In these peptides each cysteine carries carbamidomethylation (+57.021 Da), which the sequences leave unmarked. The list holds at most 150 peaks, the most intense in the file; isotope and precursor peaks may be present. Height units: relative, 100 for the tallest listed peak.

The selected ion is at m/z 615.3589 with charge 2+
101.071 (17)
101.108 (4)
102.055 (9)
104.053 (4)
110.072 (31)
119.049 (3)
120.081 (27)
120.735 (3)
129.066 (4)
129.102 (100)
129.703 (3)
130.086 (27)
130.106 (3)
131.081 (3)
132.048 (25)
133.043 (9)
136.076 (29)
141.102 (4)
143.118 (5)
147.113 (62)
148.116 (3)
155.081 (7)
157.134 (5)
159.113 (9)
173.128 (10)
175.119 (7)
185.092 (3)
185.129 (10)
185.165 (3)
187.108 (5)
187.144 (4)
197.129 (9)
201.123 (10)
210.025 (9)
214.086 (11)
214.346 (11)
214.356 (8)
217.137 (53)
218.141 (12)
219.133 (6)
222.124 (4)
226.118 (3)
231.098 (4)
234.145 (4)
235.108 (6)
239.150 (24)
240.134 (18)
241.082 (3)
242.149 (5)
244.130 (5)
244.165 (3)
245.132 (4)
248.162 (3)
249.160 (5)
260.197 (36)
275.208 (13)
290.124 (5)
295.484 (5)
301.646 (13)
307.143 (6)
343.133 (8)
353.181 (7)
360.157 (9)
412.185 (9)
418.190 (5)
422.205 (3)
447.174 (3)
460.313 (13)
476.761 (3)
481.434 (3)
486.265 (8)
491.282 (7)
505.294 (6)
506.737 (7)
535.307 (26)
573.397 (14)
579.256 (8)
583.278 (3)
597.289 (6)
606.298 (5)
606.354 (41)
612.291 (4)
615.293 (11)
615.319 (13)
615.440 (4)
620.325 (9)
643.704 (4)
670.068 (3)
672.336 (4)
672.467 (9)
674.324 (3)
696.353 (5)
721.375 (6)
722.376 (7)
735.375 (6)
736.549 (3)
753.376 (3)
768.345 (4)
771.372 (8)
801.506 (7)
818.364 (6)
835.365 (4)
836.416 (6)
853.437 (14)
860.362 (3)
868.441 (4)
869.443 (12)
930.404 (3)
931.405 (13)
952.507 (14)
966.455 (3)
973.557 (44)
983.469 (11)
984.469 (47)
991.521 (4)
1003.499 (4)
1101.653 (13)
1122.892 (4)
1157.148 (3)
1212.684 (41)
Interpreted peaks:
ion	m/z
a1	101.071
K immonium	101.108
E immonium	102.055
y1-H2O	129.102
y1-NH3	130.086
y1-H2O isotope	130.106
y1	147.113
y1 isotope	148.116
b2-H2O	239.150
b2-NH3	240.134
y2	260.197
b4-NH3	412.185
y4	460.313
b9-H2O++	476.761
y5	573.397
p-H2O++	606.354
y6	672.467
b7-NH3	753.376
y7	801.506
b8-H2O	853.437
b9-H2O	952.507
y9	973.557
y10	1101.653
Rank 1: QKGDEVLTVIK
Conf.: very strong
PTMs: none
Cleavages seen: 8 of 10

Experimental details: Source organism: Xenopus laevis. Stage NF60 calvaria cleaned with collagenase/trypsin and dried, chondroitinase-treated, then extracted sequentially with 4 M guanidine (E1) and 0.5 M EDTA (E2). SP3 cleanup and trypsin digestion, reversed-phase nanoLC on UltiMate 3000 with Q Exactive HF-X, HCD. Sample details: material: calvaria bone (frontoparietal); time: stage NF60 (metamorphic tadpole). Protease used: trypsin. Spectra from Q Exactive HF-X. Processing: isotope clusters collapsed and converted to charge 1; other peaks left as measured.